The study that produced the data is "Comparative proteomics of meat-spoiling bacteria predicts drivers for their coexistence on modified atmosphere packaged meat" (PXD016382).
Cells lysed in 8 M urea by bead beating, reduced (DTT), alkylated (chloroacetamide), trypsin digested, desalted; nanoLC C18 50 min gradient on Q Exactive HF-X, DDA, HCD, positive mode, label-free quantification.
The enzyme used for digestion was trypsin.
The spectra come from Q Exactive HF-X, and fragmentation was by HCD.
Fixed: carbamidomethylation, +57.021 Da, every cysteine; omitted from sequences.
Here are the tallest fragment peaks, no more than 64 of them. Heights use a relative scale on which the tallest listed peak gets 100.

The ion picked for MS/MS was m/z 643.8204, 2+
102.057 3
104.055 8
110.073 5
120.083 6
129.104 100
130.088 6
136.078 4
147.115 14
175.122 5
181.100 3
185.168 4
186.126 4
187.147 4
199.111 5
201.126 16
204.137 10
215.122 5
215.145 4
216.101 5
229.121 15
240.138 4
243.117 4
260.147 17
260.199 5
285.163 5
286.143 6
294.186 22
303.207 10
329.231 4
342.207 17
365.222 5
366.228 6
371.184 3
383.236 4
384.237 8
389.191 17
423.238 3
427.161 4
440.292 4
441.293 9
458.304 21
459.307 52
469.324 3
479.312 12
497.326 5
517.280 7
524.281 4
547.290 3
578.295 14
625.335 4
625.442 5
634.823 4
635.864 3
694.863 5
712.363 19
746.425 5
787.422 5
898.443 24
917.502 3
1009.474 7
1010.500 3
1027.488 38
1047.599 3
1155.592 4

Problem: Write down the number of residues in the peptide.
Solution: Peptide length = 10 residues.

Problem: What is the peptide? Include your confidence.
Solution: MKEWSTTEFK, 0.99

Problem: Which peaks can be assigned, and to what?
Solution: E immonium 102.06 | M immonium 104.06 | F immonium 120.08 | y1-H2O 129.10 | y1-NH3 130.09 | y1 147.12 | b2-NH3 243.12 | b2 260.15 | y2 294.19 | b3-H2O 371.18 | b3 389.19 | y4 524.28 | y9^2 578.30 | y6 712.36 | y7 898.44 | y8-H2O 1009.47 | y8 1027.49 | y9 1155.59